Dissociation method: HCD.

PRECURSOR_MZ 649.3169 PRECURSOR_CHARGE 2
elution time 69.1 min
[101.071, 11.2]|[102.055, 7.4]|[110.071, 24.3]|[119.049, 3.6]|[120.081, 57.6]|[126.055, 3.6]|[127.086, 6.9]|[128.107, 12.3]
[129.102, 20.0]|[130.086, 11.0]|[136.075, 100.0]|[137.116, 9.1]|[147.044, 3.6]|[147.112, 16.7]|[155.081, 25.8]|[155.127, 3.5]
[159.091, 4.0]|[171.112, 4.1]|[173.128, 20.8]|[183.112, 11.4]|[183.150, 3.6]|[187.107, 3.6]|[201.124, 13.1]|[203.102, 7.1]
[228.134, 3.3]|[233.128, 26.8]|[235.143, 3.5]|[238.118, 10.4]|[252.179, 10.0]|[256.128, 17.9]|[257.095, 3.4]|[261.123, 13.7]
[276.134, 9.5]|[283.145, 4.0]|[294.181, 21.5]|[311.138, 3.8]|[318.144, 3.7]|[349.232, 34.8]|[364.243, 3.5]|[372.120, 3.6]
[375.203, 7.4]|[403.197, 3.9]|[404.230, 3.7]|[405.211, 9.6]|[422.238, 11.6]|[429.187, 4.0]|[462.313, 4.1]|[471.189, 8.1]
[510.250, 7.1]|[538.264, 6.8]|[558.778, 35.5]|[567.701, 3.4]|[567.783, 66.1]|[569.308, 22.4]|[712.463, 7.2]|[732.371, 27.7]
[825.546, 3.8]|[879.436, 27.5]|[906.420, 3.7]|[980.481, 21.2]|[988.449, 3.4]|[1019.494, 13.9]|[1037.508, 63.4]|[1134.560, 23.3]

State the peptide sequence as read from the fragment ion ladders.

In neutral form, the 2+ precursor at m/z 649.3169 has a mass of 1296.619 Da.

y series, read from the C-terminus, beginning at water plus a proton (19.018):
y1 147.112: +128.094 = K
y2 294.181: +147.069 = F
y3 422.238: +128.057 = Q
y4 569.308: +147.070 = F
y5 732.371: +163.063 = Y
y6 879.436: +147.065 = F
y7 980.481: +101.045 = T
y8 1037.508: +57.027 = G
y9 1134.560: +97.052 = P
Step from the final y ion to the whole peptide (MH+): 163.07 = Y

b-ion series, N-terminus onward, starting at 1.007 (a proton):
b2 261.123: +260.116 = tentatively L/I + M(+15.99), or P + Y, order unknown
b3 318.144: +57.021 = G

The match is YPGTFYFQFK (calculated mass 1296.618 Da).

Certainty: high
Assigned peaks: imm. Q = 101.071 | imm. F = 120.081 | int PG-CO = 127.086 | y1-H2O = 129.102 | y1-NH3 = 130.086 | imm. Y = 136.075 | y1 = 147.112 | int PG = 155.081 | a2 = 233.128 | int PGT-H2O = 238.118 | int PGT = 256.128 | b2 = 261.123 | int FQ = 276.134 | int FY-CO = 283.145 | y2 = 294.181 | int FY = 311.138 | b3 = 318.144 | int PGTF = 403.197 | y3-H2O = 404.230 | y3-NH3 = 405.211 | y3 = 422.238 | y8-H2O^2+ = 510.250 | y9-H2O^2+ = 558.778 | y9^2+ = 567.783 | y4 = 569.308 | y5 = 732.371 | y6 = 879.436 | y7 = 980.481 | y8-H2O = 1019.494 | y8 = 1037.508 | y9 = 1134.560